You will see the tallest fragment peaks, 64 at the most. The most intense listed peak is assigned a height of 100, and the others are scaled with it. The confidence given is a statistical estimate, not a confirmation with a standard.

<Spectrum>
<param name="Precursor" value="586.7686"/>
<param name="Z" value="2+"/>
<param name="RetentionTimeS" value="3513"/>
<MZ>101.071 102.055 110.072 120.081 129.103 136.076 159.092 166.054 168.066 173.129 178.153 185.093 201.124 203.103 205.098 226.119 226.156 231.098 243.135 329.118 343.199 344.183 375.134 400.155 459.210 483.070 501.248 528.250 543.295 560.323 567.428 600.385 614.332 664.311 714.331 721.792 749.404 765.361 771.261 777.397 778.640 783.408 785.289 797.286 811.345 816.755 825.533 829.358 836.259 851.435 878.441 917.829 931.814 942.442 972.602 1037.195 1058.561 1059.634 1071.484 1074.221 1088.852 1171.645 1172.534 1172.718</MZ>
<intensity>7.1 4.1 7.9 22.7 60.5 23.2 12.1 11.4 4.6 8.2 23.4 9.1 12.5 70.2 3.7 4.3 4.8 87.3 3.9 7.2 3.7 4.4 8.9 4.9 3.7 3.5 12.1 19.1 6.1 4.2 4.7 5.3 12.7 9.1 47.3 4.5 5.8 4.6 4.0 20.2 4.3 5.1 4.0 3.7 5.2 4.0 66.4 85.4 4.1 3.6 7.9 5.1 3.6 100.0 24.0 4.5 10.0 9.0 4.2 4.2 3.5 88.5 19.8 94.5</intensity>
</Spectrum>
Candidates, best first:
1. TEIDWKAYM[+15.9949] (firm)
Mods: oxidation on M9
Molecular formula: C53H77N11O17S
Calculated monoisotopic mass: 1171.5220 Da
Matched intensity: 48%
Backbone bonds with an ion: 8 of 8
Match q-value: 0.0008
Source protein: Dol-P-Man:Man(5)GlcNAc(2)-PP-Dol alpha-1,3-mannosyltransferase (ALG3, Q92685)
Residues: 67-75
Protein's organism: Homo sapiens
Observed mass: 1171.523 Da
Residues whose order the peaks leave open: none
Marked peaks: 166.054 is y(1) | 329.118 is y(2) | 400.155 is y(3) | 528.250 is y(4) | 714.331 is y(5) | 829.358 is y(6) | 942.442 is y(7) | 1071.484 is y(8) | 231.098 is b(2) | 344.183 is b(3) | 459.210 is b(4) | 765.361 is y(6)-CH4SO | 811.345 is y(6)-H2O | 878.441 is y(7)-CH4SO | 203.103 is a(2) | 1172.534 is p | 243.135 is EI internal | 501.248 is DWKA internal | 543.295 is IDWK internal | 102.055 is immonium E | 136.076 is immonium Y | 159.092 is immonium W

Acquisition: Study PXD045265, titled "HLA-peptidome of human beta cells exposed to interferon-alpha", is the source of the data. Sample from Homo sapiens. The sample: strain: ECN90 beta-cell line; material: pancreatic beta cells; treatment: interferon-alpha; fraction: even HPLC fractions pool. The spectra come from peptides that were not subjected to protease digestion. Instrument: Q Exactive HF.